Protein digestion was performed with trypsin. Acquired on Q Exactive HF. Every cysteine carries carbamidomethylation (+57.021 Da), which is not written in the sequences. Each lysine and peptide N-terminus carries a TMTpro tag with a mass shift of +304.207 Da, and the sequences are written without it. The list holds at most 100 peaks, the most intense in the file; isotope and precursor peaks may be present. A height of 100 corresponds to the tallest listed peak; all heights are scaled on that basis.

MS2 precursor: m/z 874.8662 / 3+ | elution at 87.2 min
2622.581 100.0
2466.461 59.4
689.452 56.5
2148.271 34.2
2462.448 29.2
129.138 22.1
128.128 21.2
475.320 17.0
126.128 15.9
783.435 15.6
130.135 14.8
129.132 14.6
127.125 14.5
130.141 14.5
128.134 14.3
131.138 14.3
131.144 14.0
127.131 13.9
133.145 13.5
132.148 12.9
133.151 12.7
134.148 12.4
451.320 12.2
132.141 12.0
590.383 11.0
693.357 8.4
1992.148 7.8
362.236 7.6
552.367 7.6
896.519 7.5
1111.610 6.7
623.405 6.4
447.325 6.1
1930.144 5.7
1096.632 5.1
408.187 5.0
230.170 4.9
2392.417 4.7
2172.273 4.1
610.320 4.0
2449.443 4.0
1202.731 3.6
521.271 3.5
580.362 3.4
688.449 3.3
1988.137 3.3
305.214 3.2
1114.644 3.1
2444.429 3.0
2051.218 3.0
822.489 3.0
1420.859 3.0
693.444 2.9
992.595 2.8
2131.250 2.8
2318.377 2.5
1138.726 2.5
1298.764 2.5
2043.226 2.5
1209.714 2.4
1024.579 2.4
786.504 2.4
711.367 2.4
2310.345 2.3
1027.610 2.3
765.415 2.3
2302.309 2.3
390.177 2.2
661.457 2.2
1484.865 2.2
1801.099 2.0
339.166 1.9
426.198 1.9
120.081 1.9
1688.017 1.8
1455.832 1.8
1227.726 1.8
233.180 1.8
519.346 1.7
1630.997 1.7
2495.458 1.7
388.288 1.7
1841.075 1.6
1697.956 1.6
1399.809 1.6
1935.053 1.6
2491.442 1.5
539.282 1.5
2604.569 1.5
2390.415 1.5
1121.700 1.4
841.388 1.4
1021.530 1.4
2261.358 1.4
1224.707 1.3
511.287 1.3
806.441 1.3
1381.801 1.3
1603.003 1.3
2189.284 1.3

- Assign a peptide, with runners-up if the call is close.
  GIPPLSLRPANPLGIEIEK [high, 99%]

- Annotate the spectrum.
    126.13 tag reporter
  127.13 tag reporter
  127.13 tag reporter
  128.13 tag reporter
  128.13 tag reporter
  129.13 tag reporter
  129.14 tag reporter
  130.14 tag reporter
  130.14 tag reporter
  131.14 tag reporter
  131.14 tag reporter
  132.14 tag reporter
  132.15 tag reporter
  133.15 tag reporter
  133.15 tag reporter
  134.15 tag reporter
  305.21 intact tag
  362.24 b1
  447.33 a2
  451.32 y1
  475.32 b2
  580.36 y2
  693.44 y3
  822.49 y4
  992.60 y6
  1121.70 b8-NH3
  1138.73 b8
  1202.73 y8
  1298.76 y9-H2O
  1420.86 b11
  1484.87 y11
  1603.00 a13
  1631.00 b13
  1688.02 b14
  1801.10 b15
  1841.08 y14
  1930.14 b16
  2043.23 b17
  2051.22 y16
  2131.25 y17-NH3
  2148.27 y17
  2172.27 b18
  2261.36 y18
  2622.58 precursor
Apparently also in the isolation window: TLAVPPGSSIATLSQLCATK (3+), giving b2 519.35, y2 552.37, b3 590.38, y3 623.41, b4 689.45, y4 783.44, b5 786.50, y5 896.52, y6 1024.58, b8 1027.61, y7 1111.61, b9 1114.64, b10 1227.73, b12 1399.81, y16 1935.05